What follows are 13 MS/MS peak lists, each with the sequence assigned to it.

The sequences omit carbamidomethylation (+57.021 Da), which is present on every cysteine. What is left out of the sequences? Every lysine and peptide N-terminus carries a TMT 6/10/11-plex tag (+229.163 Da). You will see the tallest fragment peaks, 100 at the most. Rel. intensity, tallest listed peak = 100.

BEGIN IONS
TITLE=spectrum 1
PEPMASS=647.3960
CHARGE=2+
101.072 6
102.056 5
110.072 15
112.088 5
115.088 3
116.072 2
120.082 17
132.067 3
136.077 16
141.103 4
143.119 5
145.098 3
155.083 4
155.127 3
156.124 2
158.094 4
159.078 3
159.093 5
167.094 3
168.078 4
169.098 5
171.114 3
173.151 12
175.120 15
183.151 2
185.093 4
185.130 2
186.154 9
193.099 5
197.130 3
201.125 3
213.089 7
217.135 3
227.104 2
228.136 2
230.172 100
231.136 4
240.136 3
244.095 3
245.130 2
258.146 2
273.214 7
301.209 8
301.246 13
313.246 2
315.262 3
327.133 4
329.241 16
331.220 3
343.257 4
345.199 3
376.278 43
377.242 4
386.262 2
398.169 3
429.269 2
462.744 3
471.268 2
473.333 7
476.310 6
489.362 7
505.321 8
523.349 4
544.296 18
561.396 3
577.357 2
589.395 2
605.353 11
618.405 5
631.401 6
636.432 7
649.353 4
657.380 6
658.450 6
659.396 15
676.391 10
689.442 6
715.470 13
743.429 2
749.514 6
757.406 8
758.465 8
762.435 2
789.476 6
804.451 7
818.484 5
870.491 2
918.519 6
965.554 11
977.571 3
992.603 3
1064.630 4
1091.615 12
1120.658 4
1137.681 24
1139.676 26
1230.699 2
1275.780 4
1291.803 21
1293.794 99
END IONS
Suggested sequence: VFEAIEK
Confidence in the match: confident
Molecular formula: C55[13C]8H102N10[15N]2O16; Matched intensity: 44%; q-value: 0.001; Protein: GTPase Der (der, Q0K966); Location: 253-259
Fragment assignments: 102.056 [imm(E)] | 120.082 [imm(F)] | 230.172 [cleaved tag] | 301.246 [a1] | 329.241 [b1] | 376.278 [y1] | 476.310 [b2] | 505.321 [y2] | 577.357 [a3] | 605.353 [b3] | 618.405 [y3] | 676.391 [b4] | 689.442 [y4] | 789.476 [b5] | 818.484 [y5] | 918.519 [b6] | 965.554 [y6] | 1293.794 [precursor]

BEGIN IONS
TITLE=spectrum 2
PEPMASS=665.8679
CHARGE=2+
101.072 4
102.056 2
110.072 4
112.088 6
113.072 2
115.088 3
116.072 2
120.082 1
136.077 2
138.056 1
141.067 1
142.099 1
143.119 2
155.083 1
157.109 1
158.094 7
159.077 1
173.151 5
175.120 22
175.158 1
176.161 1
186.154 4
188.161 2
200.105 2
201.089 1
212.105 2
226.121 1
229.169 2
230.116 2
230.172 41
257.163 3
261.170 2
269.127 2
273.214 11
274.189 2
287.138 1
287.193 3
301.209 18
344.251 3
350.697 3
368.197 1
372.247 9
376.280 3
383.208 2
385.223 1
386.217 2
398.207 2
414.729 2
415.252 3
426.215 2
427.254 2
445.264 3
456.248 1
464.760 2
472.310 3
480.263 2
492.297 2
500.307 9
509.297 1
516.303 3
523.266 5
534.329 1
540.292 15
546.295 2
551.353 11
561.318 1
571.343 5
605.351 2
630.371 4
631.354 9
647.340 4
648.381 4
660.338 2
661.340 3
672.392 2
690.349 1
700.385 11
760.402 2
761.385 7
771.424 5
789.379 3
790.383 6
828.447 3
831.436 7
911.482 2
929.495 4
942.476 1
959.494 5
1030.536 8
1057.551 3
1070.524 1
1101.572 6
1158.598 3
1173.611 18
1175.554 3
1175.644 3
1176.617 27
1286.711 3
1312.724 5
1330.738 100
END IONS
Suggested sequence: AAQAEAGTQVR
Confidence in the match: confident
Molecular formula: C52[13C]4H96N17[15N]O19; Matched intensity: 59%; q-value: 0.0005; Protein: NAD(P)H-dependent oxidoreductase (H16_A1676, Q0KB16); Location: 23-33
Fragment assignments: 101.072 [imm(Q)] | 102.056 [imm(E)] | 112.088 [imm(R-17)] | 157.109 [y1-18] | 158.094 [y1-17] | 175.120 [y1] | 212.105 [int AGT-18] | 230.116 [int AGT] | 230.172 [cleaved tag] | 257.163 [y2-17] | 269.127 [int GTQ-18] | 273.214 [a1] | 274.189 [y2] | 287.138 [int GTQ] | 301.209 [b1] | 344.251 [a2] | 372.247 [b2] | 385.223 [y3-17] | 472.310 [a3] | 500.307 [b3] | 571.343 [b4] | 631.354 [y6] | 672.392 [a5] | 700.385 [b5] | 760.402 [y7] | 771.424 [b6] | 828.447 [b7] | 831.436 [y8] | 911.482 [b8-18] | 929.495 [b8] | 942.476 [y9-17] | 959.494 [y9] | 1030.536 [y10] | 1057.551 [b9] | 1330.738 [precursor]

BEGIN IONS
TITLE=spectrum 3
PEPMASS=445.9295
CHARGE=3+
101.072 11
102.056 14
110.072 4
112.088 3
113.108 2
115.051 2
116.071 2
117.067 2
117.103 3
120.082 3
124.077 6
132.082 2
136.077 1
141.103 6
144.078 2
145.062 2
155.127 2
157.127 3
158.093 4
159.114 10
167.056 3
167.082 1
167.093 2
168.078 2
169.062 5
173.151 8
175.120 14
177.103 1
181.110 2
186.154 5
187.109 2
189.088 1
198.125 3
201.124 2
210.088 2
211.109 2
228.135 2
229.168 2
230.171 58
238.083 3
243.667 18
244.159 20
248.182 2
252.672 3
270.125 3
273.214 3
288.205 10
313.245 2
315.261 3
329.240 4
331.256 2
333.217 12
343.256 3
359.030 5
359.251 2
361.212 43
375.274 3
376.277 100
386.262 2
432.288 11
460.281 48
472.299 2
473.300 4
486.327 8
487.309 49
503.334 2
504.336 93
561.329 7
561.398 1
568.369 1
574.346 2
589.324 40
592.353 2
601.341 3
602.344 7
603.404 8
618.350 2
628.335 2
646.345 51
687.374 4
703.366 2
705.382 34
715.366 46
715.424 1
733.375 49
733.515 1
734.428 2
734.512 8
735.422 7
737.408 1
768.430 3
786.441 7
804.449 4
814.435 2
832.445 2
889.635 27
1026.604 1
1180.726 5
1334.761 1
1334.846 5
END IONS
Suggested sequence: MVEGSVQK
Confidence in the match: confident
Molecular formula: C52[13C]8H104N12[15N]2O17S; Matched intensity: 74%; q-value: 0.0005; Protein: Elongation factor Ts (tsf, Q0KA17); Location: 221-228
Fragment assignments: 101.072 [imm(Q)] | 102.056 [imm(E)] | 117.067 [int GS-28] | 145.062 [int GS] | 159.114 [int SV-28] | 187.109 [int SV] | 228.135 [int VQ] | 230.171 [cleaved tag] | 244.159 [y2-17(2+)] | 252.672 [y2(2+)] | 333.217 [a1] | 359.251 [y1-17] | 361.212 [b1] | 376.277 [y1] | 432.288 [a2] | 460.281 [b2] | 486.327 [y2-18] | 487.309 [y2-17] | 504.336 [y2] | 561.329 [a3] | 589.324 [b3] | 603.404 [y3] | 618.350 [a4] | 628.335 [b4-18] | 646.345 [b4] | 705.382 [a5] | 715.366 [b5-18] | 733.375 [b5] | 804.449 [a6] | 814.435 [b6-18] | 832.445 [b6]

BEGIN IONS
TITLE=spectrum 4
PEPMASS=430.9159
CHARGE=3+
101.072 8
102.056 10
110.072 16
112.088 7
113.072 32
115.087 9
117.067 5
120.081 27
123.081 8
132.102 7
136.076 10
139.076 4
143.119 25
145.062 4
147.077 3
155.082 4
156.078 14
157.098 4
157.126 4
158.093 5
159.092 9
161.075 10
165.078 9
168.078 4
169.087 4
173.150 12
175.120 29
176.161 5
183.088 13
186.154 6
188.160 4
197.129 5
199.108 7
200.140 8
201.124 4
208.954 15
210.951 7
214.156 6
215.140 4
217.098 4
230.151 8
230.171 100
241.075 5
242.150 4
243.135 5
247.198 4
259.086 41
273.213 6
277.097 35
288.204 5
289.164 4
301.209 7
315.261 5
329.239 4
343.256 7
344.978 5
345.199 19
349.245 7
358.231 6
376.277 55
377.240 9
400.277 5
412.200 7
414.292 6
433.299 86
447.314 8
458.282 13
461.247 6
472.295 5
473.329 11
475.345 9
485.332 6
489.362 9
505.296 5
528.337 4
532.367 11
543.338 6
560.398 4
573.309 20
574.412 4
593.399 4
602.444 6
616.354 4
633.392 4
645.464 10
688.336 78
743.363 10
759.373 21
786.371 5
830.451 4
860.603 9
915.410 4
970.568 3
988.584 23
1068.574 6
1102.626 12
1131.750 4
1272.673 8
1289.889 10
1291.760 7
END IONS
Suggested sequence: DLDDAVGK
Confidence in the match: confident
Molecular formula: C50[13C]8H97N11[15N]2O19; Matched intensity: 35%; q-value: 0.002
Fragment assignments: 230.171 [cleaved tag] | 345.199 [b1] | 376.277 [y1] | 433.299 [y2] | 458.282 [b2] | 532.367 [y3] | 573.309 [b3] | 688.336 [b4] | 759.373 [b5]

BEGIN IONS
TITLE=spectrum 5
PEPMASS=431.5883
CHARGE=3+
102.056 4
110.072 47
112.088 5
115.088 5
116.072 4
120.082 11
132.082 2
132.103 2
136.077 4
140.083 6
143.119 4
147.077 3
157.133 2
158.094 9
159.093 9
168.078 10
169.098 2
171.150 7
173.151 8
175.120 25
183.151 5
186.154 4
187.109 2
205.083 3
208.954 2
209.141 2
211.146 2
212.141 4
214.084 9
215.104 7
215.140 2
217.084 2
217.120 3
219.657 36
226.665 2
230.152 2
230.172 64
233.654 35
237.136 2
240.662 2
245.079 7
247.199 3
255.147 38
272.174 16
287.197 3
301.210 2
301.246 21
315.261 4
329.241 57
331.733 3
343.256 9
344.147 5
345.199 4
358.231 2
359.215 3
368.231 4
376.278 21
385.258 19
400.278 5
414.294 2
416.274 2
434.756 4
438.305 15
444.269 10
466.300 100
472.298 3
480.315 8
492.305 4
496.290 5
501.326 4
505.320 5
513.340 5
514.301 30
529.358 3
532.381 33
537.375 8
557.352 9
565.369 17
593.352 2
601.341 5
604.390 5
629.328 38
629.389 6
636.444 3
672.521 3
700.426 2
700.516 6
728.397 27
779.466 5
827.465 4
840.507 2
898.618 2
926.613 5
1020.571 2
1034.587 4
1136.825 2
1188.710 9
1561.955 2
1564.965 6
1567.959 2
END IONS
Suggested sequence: VHVVDELPR
Confidence in the match: confident
Molecular formula: C55[13C]4H98N15[15N]O16; Matched intensity: 63%; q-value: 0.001
Fragment assignments: 102.056 [imm(E)] | 110.072 [imm(H)] | 112.088 [imm(R-17)] | 158.094 [y1-17] | 175.120 [y1] | 183.151 [int LP-28] | 187.109 [int VD-28] | 209.141 [int HV-28] | 211.146 [int LP] | 215.104 [int VD] | 217.084 [int DE-28] | 230.172 [cleaved tag] | 233.654 [b2(2+)] | 237.136 [int HV] | 245.079 [int DE] | 255.147 [y2-17] | 272.174 [y2] | 301.246 [a1] | 329.241 [b1] | 344.147 [int VDE] | 368.231 [y3-17] | 385.258 [y3] | 438.305 [a2] | 466.300 [b2] | 496.290 [y4-18] | 514.301 [y4] | 537.375 [a3] | 565.369 [b3] | 629.328 [y5] | 728.397 [y6] | 779.466 [b5] | 827.465 [y7]

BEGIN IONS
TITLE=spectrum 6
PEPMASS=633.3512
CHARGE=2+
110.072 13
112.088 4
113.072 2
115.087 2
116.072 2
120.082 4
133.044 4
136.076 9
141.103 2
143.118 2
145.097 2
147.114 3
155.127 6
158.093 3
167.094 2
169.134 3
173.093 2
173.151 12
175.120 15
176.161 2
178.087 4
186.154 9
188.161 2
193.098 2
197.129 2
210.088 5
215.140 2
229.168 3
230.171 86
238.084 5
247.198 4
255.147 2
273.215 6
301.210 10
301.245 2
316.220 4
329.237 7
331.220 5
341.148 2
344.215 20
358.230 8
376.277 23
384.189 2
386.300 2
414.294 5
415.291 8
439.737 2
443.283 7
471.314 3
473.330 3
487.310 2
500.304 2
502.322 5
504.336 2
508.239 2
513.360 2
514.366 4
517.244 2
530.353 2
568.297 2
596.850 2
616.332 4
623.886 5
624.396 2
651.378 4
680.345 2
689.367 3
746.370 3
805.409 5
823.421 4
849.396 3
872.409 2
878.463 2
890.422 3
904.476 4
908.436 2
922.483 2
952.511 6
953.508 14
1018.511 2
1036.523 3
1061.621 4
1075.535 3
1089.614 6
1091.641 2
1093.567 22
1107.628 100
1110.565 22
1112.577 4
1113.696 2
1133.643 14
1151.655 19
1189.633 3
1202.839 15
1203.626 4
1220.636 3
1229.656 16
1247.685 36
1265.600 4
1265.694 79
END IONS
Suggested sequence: NVGDM[Oxidation]QK
Confidence in the match: probable
Molecular formula: C47[13C]8H94N12[15N]2O17S; Matched intensity: 32%; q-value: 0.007; Protein: Pilus assembly protein FimV (fimV, Q0K8H2); Location: 395-401
Fragment assignments: 230.171 [cleaved tag] | 316.220 [a1] | 344.215 [b1] | 376.277 [y1] | 415.291 [a2] | 443.283 [b2] | 487.310 [y2-17] | 500.304 [b3] | 504.336 [y2] | 651.378 [y3] | 805.409 [y5-18] | 823.421 [y5] | 872.409 [b6-18] | 890.422 [b6] | 904.476 [y6-18] | 922.483 [y6] | 1265.694 [precursor]

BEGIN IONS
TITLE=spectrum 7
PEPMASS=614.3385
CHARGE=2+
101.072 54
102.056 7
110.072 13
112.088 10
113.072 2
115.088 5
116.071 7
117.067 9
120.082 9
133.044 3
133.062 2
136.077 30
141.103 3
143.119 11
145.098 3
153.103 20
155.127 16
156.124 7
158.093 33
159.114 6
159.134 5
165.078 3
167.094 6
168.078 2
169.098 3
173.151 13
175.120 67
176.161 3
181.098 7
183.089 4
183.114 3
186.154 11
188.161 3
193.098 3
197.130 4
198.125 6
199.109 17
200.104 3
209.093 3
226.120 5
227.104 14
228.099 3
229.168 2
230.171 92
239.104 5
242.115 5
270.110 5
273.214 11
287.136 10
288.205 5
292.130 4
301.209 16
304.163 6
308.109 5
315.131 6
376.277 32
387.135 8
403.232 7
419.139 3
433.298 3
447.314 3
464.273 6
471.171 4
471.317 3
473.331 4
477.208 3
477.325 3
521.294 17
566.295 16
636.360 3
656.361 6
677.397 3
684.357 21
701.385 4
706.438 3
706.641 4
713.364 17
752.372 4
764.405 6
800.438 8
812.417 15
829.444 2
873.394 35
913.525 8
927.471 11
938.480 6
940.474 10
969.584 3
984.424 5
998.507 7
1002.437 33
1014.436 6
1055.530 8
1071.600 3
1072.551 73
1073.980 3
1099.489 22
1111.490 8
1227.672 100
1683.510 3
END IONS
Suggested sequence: AYGYQQIR
Confidence in the match: confident
Molecular formula: C53[13C]4H87N14[15N]O15; Matched intensity: 44%; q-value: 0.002; Protein: Histidine--tRNA ligase (hisS, Q0K963); Location: 55-62
Fragment assignments: 101.072 [imm(Q)] | 112.088 [imm(R-17)] | 136.077 [imm(Y)] | 158.093 [y1-17] | 175.120 [y1] | 230.171 [cleaved tag] | 273.214 [a1] | 288.205 [y2] | 301.209 [b1] | 464.273 [b2] | 477.208 [int GYQQ] | 521.294 [b3] | 656.361 [a4] | 684.357 [b4] | 764.405 [y6] | 812.417 [b5] | 927.471 [y7] | 940.474 [b6] | 1227.672 [precursor]

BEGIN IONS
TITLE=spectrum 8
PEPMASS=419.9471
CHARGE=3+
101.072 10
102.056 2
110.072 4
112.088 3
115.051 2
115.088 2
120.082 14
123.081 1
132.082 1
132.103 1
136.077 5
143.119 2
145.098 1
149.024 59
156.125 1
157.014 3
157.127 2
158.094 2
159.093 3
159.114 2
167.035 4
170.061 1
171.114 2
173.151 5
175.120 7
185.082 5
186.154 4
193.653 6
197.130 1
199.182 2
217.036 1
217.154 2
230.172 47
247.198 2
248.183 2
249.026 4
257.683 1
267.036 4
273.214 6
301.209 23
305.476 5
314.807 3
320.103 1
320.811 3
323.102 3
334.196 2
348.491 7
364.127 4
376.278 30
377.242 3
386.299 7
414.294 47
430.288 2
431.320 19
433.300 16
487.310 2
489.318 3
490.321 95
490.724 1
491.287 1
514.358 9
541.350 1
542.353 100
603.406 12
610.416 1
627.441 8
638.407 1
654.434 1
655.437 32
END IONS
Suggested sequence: AIQLLGGK
Confidence in the match: confident
Molecular formula: C52[13C]8H106N12[15N]2O14; Matched intensity: 67%; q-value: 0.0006; Protein: Fumarate hydratase class II (fumC, Q0K515); Location: 119-126
Fragment assignments: 101.072 [imm(Q)] | 115.051 [int GG] | 143.119 [int LG-28] | 171.114 [int LG] | 217.154 [y2(2+)] | 230.172 [cleaved tag] | 273.214 [a1] | 301.209 [b1] | 376.278 [y1] | 386.299 [a2] | 414.294 [b2] | 433.300 [y2] | 490.321 [y3] | 514.358 [a3] | 542.353 [b3] | 603.406 [y4] | 627.441 [a4] | 638.407 [b4-17] | 655.437 [b4]

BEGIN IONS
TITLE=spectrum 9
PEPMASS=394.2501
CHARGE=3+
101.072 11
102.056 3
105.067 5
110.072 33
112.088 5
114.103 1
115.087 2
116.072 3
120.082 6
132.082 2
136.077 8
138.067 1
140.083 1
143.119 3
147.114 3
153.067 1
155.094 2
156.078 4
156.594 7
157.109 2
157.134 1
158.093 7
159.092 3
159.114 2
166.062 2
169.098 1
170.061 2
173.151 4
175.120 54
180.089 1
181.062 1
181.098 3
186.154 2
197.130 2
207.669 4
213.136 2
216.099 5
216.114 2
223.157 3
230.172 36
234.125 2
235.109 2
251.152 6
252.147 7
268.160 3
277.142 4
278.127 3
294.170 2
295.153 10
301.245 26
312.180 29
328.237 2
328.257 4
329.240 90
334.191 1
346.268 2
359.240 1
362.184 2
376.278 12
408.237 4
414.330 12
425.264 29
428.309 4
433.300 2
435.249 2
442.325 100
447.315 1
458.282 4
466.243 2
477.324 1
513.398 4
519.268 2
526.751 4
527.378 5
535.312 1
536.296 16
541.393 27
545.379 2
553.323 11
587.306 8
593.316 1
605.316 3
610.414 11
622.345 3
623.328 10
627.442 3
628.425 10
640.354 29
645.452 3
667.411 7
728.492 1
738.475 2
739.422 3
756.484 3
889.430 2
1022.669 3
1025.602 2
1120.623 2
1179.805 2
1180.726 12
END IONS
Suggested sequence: VIVSQLHR
Confidence in the match: confident
Molecular formula: C50[13C]4H94N15[15N]O13; Matched intensity: 76%; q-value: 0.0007; Protein: DNA-directed RNA polymerase subunit beta (rpoB, Q0K606); Location: 147-154
Fragment assignments: 101.072 [imm(Q)] | 110.072 [imm(H)] | 112.088 [imm(R-17)] | 156.594 [y2(2+)] | 157.109 [y1-18] | 158.093 [y1-17] | 175.120 [y1] | 213.136 [y3(2+)] | 216.099 [int SQ] | 223.157 [int LH-28] | 230.172 [cleaved tag] | 251.152 [int LH] | 294.170 [y2-18] | 295.153 [y2-17] | 301.245 [a1] | 312.180 [y2] | 329.240 [b1] | 408.237 [y3-17] | 414.330 [a2] | 425.264 [y3] | 442.325 [b2] | 466.243 [int SQLH] | 513.398 [a3] | 535.312 [y4-18] | 536.296 [y4-17] | 541.393 [b3] | 553.323 [y4] | 610.414 [b4-18] | 622.345 [y5-18] | 623.328 [y5-17] | 628.425 [b4] | 640.354 [y5] | 728.492 [a5] | 738.475 [b5-18] | 739.422 [y6] | 756.484 [b5]

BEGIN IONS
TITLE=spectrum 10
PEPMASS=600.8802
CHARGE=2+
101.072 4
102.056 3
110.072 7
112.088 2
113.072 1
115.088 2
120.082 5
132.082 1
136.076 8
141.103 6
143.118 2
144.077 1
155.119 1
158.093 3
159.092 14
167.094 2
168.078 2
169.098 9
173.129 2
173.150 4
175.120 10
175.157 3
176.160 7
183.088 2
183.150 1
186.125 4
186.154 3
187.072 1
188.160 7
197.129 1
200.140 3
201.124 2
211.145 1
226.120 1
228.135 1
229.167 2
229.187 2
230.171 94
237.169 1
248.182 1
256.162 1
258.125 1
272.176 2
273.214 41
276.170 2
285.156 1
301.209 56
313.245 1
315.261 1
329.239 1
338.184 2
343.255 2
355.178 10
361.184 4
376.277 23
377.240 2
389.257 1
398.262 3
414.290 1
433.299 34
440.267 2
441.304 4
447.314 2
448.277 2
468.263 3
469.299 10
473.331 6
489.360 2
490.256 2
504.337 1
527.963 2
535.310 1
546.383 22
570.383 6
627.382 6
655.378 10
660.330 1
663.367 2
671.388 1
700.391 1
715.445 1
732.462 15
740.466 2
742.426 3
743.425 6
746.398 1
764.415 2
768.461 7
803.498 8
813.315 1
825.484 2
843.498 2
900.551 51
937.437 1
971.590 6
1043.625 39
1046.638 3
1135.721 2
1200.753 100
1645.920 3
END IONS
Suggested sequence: APAWLGK
Confidence in the match: probable
Next best: APAWIGK [unlikely]
Molecular formula: C52[13C]8H95N11[15N]2O12; Matched intensity: 68%; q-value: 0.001; Protein: H-NS histone family protein (H16_B2256, Q0JYY6); Location: 87-93
Fragment assignments under the best match: 159.092 [imm(W)] | 230.171 [cleaved tag] | 273.214 [a1] | 301.209 [b1] | 355.178 [int PAW] | 376.277 [y1] | 398.262 [b2] | 433.299 [y2] | 441.304 [a3] | 468.263 [int PAWL] | 469.299 [b3] | 546.383 [y3] | 627.382 [a4] | 655.378 [b4] | 732.462 [y4] | 740.466 [a5] | 768.461 [b5] | 803.498 [y5] | 825.484 [b6] | 900.551 [y6] | 1200.753 [precursor]

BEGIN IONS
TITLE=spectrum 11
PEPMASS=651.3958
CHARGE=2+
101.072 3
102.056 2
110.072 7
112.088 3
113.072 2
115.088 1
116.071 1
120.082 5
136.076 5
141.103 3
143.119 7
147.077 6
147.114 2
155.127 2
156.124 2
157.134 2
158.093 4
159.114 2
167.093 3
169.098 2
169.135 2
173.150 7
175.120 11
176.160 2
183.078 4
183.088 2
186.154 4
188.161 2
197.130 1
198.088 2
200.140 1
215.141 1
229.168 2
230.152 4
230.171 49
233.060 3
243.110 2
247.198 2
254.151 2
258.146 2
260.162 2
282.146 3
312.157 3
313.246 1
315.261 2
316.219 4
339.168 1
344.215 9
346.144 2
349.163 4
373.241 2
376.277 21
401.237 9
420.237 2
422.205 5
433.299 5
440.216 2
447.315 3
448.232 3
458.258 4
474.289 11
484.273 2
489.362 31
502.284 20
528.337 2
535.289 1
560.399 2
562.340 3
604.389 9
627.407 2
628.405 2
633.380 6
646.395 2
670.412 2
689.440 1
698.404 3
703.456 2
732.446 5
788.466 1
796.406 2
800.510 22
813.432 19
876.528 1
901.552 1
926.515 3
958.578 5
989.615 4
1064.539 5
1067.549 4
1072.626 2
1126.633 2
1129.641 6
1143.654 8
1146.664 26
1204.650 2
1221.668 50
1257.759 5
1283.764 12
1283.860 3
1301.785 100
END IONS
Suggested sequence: NGTPVDLK
Confidence in the match: confident
Molecular formula: C52[13C]8H102N12[15N]2O17; Matched intensity: 51%; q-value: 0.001; Protein: DUF4115 domain-containing protein (H16_A2365, Q0K961); Location: 301-308
Fragment assignments: 230.171 [cleaved tag] | 312.157 [int PVD] | 316.219 [a1] | 344.215 [b1] | 373.241 [a2] | 376.277 [y1] | 401.237 [b2] | 474.289 [a3] | 484.273 [b3-18] | 489.362 [y2] | 502.284 [b3] | 604.389 [y3] | 670.412 [a5] | 698.404 [b5] | 703.456 [y4] | 796.406 [b6-17] | 800.510 [y5] | 813.432 [b6] | 901.552 [y6] | 926.515 [b7] | 958.578 [y7] | 1301.785 [precursor]

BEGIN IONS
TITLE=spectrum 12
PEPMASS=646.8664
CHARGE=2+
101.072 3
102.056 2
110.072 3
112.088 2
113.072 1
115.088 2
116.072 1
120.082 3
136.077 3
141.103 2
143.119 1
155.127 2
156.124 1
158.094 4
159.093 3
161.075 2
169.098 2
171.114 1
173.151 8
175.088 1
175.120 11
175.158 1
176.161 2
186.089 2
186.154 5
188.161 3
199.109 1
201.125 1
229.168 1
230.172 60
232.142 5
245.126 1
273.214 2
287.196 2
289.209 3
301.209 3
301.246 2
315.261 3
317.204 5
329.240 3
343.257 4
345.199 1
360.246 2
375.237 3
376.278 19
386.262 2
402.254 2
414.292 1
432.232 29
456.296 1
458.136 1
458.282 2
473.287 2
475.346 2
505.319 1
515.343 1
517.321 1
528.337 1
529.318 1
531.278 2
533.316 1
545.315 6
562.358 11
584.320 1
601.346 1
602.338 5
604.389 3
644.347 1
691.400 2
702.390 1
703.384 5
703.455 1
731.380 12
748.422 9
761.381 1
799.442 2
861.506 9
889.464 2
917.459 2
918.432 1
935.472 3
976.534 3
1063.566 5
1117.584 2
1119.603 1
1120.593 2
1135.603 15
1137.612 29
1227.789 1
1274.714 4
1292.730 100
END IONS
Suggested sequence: SDIGEWK
Confidence in the match: confident
Molecular formula: C53[13C]8H95N11[15N]2O17; Matched intensity: 59%; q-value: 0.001; Protein: DRBM domain-containing protein (H16_A1154, Q0KCH6); Location: 2-8
Fragment assignments: 102.056 [imm(E)] | 159.093 [imm(W)] | 230.172 [cleaved tag] | 289.209 [a1] | 317.204 [b1] | 376.278 [y1] | 432.232 [b2] | 517.321 [a3] | 545.315 [b3] | 562.358 [y2] | 584.320 [b4-18] | 602.338 [b4] | 691.400 [y3] | 703.384 [a5] | 731.380 [b5] | 748.422 [y4] | 861.506 [y5] | 889.464 [a6] | 917.459 [b6] | 976.534 [y6] | 1292.730 [precursor]

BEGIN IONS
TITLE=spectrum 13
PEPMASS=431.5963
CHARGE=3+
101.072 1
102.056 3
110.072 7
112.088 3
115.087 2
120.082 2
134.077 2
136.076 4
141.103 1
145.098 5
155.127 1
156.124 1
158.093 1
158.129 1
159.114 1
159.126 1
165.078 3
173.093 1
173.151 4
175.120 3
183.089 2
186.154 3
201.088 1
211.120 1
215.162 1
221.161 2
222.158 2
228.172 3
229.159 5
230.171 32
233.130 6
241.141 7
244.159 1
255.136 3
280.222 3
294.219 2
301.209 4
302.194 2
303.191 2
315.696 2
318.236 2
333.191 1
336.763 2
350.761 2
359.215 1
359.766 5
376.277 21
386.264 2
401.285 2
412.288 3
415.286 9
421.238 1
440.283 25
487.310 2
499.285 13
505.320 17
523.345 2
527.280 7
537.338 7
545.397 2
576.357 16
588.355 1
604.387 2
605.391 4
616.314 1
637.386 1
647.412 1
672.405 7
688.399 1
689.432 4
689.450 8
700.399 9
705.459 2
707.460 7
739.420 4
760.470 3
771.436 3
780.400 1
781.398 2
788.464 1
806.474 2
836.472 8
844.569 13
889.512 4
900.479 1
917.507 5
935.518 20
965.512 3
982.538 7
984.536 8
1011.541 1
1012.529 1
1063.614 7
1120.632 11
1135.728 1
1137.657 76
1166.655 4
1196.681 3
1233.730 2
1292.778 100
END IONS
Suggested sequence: ARPYAEK
Confidence in the match: confident
Molecular formula: C53[13C]8H99N13[15N]2O15; Matched intensity: 45%; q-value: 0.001
Fragment assignments: 102.056 [imm(E)] | 112.088 [imm(R-17)] | 136.076 [imm(Y)] | 229.159 [b2(2+)] | 230.171 [cleaved tag] | 244.159 [y2-18(2+)] | 301.209 [b1] | 359.215 [b4(2+)] | 376.277 [y1] | 440.283 [b2-17] | 487.310 [y2-18] | 505.320 [y2] | 537.338 [b3-17] | 576.357 [y3] | 700.399 [b4-17] | 739.420 [y4] | 760.470 [a5] | 771.436 [b5-17] | 788.464 [b5] | 836.472 [y5] | 889.512 [a6] | 900.479 [b6-17] | 917.507 [b6] | 1292.778 [precursor]

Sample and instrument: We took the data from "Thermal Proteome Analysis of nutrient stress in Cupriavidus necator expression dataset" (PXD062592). Taxonomy: Cupriavidus necator H16. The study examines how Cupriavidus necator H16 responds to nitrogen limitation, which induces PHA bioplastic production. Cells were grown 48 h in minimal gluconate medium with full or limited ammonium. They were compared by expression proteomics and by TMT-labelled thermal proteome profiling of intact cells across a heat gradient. Cells lysed in urea or heated over a 30–100 °C gradient then lysed; tryptic digestion, TMT-10plex labelling for thermal profiling; nano-LC C18, 300 min gradient; Q Exactive positive mode, top-12 DDA HCD; MaxQuant search. The protease here was trypsin. The mass spectrometer was Q Exactive. Note that fragments of known charge are reported as if singly charged.